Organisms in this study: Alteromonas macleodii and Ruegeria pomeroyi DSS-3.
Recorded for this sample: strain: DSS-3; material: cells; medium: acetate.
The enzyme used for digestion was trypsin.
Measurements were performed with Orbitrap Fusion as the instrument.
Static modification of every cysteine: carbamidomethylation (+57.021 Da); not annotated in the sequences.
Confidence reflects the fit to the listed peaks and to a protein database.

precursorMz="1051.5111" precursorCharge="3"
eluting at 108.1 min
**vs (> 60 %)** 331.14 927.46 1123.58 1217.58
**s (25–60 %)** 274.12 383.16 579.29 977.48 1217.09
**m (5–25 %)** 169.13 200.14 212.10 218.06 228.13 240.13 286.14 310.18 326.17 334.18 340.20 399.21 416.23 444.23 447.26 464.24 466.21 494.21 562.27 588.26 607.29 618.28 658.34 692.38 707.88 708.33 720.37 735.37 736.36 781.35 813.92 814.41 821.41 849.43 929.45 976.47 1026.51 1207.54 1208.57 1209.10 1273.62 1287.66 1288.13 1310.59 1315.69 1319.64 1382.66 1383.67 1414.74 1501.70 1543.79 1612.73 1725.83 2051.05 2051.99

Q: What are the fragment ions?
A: 310.18 y2, 588.26 y4, 927.46 y8, 464.24 y8++, 1026.51 y9, 1123.58 y10, 1382.66 y13, 1612.73 y15, 1725.83 y16, 977.48 y18++, 1217.09 y23++, 1273.62 y24++, 274.12 b2, 331.14 b3, 444.23 b4, 607.29 b5, 720.37 b6, 1208.57 y23-NH3++, 416.23 a4, 579.29 a5, 692.38 a6, 212.10 internal PN, 218.06 internal CG, 326.17 internal PVE, 334.18 internal GLY, 340.20 internal PGGK, 383.16 internal PNGN, 447.26 internal GLYL, 494.21 internal CGLY, 618.28 internal PGGKYD, 1217.58 y23++ isotope, 1383.67 y13 isotope

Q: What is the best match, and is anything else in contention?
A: LCGLYLPNGNPVELTESGDPVPGGKYDYK
Estimated confidence: 99%
Other possibilities: none

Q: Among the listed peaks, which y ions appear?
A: y2, y4, y8, y9, y10, y13, y15, y16, y18, y23 and y24.

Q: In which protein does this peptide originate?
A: Exodeoxyribonuclease III (xth, Q5LQI1, Ruegeria pomeroyi), residues 104 to 132.

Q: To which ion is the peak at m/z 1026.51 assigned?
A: m/z 1026.51 is assigned as y9, that is, the last 9 residues (VPGGKYDYK), charge 1+.

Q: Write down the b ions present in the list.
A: b2, b3, b4, b5 and b6.